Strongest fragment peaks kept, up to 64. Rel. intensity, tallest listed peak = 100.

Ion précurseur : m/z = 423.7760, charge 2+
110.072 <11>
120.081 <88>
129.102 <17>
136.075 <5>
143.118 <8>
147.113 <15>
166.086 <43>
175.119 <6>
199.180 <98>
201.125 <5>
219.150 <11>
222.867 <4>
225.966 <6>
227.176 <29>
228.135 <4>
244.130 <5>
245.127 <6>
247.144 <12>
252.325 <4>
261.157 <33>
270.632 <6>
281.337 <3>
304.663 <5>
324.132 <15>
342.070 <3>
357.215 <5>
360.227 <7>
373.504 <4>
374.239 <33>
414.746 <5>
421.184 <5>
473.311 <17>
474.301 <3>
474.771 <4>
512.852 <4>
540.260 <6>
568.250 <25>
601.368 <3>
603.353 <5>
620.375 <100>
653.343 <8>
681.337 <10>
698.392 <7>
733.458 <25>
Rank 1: LLFVLNK, 50%; or LIFVLNK, 50%
Measured neutral mass: 845.537 Da
Fragment annotation (first sequence):
110.072 <11> <none>
120.081 <88> <imm F>
129.102 <17> <y1-H2O>
136.075 <5> <none>
143.118 <8> <none>
147.113 <15> <y1>
166.086 <43> <none>
175.119 <6> <none>
199.180 <98> <a2>
201.125 <5> <none>
219.150 <11> <internal FV-CO>
222.867 <4> <none>
225.966 <6> <none>
227.176 <29> <b2>
228.135 <4> <internal LN>
244.130 <5> <y2-NH3>
245.127 <6> <none>
247.144 <12> <internal FV>
252.325 <4> <none>
261.157 <33> <y2>
270.632 <6> <none>
281.337 <3> <none>
304.663 <5> <none>
324.132 <15> <none>
342.070 <3> <none>
357.215 <5> <y3-NH3>
360.227 <7> <internal LFV>
373.504 <4> <none>
374.239 <33> <b3>
414.746 <5> <none>
421.184 <5> <none>
473.311 <17> <b4>
474.301 <3> <none>
474.771 <4> <none>
512.852 <4> <none>
540.260 <6> <none>
568.250 <25> <none>
601.368 <3> <none>
603.353 <5> <y5-NH3>
620.375 <100> <y5>
653.343 <8> <none>
681.337 <10> <none>
698.392 <7> <none>
733.458 <25> <y6>

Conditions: This one is from Scophthalmus maximus. The sample: material: liver lipid droplets; time: 48 hours post-injection; treatment: PBS injection (control). Cleaved with trypsin. Instrument: Q Exactive HF; fragmentation: HCD.